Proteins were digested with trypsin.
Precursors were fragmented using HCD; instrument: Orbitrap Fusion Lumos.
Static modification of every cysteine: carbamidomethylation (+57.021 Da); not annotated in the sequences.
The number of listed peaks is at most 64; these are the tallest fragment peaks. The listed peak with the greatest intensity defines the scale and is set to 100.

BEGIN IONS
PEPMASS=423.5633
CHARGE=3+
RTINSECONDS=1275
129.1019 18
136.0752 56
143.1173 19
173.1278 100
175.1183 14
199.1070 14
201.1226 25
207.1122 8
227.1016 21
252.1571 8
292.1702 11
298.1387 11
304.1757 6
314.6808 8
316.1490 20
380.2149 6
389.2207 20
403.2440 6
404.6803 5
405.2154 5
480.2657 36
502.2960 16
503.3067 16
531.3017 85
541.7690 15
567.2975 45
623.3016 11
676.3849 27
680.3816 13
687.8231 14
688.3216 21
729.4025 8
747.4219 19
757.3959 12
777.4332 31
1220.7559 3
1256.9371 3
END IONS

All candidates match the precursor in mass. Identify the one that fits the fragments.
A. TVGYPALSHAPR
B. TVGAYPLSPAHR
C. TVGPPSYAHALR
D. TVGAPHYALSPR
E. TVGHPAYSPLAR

Pick B, TVGAYPLSPAHR. The number of matched b and y ions is 5 for A, 7 for B, 2 for C, 2 for D and 4 for E.

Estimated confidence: 99%
Fragment matches: 175.12 -> y1 +R, 480.27 -> y4 +PAH, 567.30 -> y5 +S, 680.38 -> y6 +L, 777.43 -> y7 +P, 389.22 -> y7^2, 201.12 -> b2 +TV, 380.21 -> y7-18^2, 173.13 -> a2, 136.08 -> imm(Y)